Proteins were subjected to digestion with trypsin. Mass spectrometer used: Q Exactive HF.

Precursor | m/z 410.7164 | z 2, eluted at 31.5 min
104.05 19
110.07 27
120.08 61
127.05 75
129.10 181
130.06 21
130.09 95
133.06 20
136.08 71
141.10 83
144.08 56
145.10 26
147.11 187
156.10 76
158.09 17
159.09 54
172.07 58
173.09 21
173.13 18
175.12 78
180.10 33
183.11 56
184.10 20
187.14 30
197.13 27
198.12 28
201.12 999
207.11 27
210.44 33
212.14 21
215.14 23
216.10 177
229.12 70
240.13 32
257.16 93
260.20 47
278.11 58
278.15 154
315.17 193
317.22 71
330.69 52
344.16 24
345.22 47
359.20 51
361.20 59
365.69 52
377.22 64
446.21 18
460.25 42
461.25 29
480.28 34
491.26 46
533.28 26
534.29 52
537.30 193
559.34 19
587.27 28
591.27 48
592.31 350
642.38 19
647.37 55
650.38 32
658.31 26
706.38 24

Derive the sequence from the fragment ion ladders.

Precursor m/z = 410.7164, charge = 2+, neutral mass = 819.418 Da.

The y-ion series, read from the C-terminus, with a start of 19.018 (water plus a proton):
y1 147.11: +128.09 = K
y2 278.15: +131.04 = M
y3 377.22: +99.07 = V
y4 491.26: +114.04 = N
y5 592.31: +101.05 = T
Step from the final y ion to the whole peptide (MH+): 228.12 = possibly D + L/I, or E + V

From these steps alone: (228.12 Da)TNVMK.

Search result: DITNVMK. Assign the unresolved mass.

- DI: calculated 228.111, observed 228.12
Total: 819.416 Da calculated, 819.418 Da from the precursor.

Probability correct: 99%
What each peak is: 104.05 Imm-M | 129.10 y1-18 | 130.09 y1-17 | 147.11 y1 | 187.14 int(IT-28) | 197.13 int(IT-18) | 201.12 a2 | 215.14 int(IT) | 216.10 int(TN) | 229.12 b2 | 278.15 y2 | 315.17 int(TNV) | 377.22 y3 | 446.21 int(TNVM) | 491.26 y4 | 592.31 y5